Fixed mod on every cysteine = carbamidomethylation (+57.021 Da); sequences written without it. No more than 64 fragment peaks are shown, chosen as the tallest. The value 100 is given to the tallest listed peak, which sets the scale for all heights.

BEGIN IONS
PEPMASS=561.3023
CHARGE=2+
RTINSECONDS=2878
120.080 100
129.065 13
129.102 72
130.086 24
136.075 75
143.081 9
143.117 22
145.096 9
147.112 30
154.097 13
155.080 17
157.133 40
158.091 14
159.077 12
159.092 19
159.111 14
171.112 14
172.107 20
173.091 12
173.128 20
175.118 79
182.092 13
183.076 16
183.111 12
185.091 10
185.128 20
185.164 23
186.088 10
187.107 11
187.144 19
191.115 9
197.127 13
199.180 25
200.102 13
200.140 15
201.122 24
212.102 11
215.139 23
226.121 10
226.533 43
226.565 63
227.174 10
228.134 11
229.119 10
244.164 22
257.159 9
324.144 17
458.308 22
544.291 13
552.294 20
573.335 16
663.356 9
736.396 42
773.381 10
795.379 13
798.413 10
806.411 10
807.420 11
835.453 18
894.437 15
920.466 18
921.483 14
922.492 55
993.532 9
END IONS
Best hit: QASVYDVALR
Match confidence: high, 99%
Other possibilities: nothing close
Modifications: none; Molecular formula: C49H80N14O16; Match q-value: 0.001; Neutral mass: 1120.590 Da; Residues whose order the peaks leave open: V7-L9
What each peak is: 175.118 -> y1 | 458.308 -> y4 | 573.335 -> y5 | 736.396 -> y6 | 835.453 -> y7 | 922.492 -> y8 | 993.532 -> y9 | 200.102 -> b2 | 158.091 -> y1-NH3 | 182.092 -> b2-H2O | 183.076 -> b2-NH3 | 172.107 -> a2 | 552.294 -> precursor-H2O²⁺ | 136.075 -> immonium Y

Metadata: The sample: material: tomb wall material. Enzyme: trypsin. Note that the instrument was Orbitrap Exploris 480.